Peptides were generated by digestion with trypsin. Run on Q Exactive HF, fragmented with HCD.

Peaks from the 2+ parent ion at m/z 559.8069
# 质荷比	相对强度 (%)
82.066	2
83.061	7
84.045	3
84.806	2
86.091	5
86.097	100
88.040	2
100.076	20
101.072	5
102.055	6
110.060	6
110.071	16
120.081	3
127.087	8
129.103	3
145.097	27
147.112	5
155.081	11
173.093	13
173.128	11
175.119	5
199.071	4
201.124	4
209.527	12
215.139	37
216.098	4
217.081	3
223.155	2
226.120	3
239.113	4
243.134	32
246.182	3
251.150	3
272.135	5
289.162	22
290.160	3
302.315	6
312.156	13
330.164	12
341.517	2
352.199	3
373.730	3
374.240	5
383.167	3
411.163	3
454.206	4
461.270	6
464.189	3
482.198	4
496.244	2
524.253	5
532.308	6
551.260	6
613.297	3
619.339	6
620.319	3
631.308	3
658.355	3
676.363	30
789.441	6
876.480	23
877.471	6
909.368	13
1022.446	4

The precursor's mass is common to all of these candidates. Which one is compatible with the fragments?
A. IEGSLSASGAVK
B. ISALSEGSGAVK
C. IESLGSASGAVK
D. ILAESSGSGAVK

Answer: C (IESLGSASGAVK). A count of matched b and y ions gives 8 for A, 5 for B, 11 for C and 4 for D.

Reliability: 0.99
Annotated peaks:
ion	m/z
imm E-H2O	84.05
imm L/I	86.10
imm E	102.06
y1-H2O	129.10
y1	147.11
int(SL-CO)	173.13
int(ES-H2O)	199.07
int(SL)	201.12
a2	215.14
int(GSA)	216.10
int(ES)	217.08
b2	243.13
y2	246.18
b3-H2O	312.16
b3	330.16
y4	374.24
y5	461.27
y6	532.31
y7	619.34
y8-H2O	658.36
y8	676.36
y9	789.44
y10	876.48